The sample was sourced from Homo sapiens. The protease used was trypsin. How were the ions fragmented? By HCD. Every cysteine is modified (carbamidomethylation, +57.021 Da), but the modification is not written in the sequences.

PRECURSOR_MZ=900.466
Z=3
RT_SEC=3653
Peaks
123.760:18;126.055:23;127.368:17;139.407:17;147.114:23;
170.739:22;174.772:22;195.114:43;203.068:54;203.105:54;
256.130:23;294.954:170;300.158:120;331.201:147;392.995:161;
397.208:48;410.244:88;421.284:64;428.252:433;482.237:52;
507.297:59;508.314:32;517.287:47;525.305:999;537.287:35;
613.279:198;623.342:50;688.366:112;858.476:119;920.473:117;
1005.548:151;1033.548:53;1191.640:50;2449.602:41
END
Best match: SSGHLMPPLLSDSSVSVFGLYPPPSK
Probability: 90%
Calculated monoisotopic mass: 2698.3676 Da; Share of listed intensity explained: 79%; Protein: Transmembrane protein 200A (TMEM200A, Q86VY9); Residues: 238-263; Protein's organism: Homo sapiens
Fragment ions:
147.11 → y1
195.11 → int. PP
203.07 → int. SD
331.20 → y3
410.24 → y4-H2O
421.28 → int. PPLL
428.25 → y4
482.24 → b5
507.30 → y5-H2O
508.31 → int. PPLLS
517.29 → b10^2
525.31 → y5
613.28 → b6
623.34 → int. PPLLSD
688.37 → y6
858.48 → y8
920.47 → b9
1005.55 → y9
1033.55 → b10
1191.64 → y11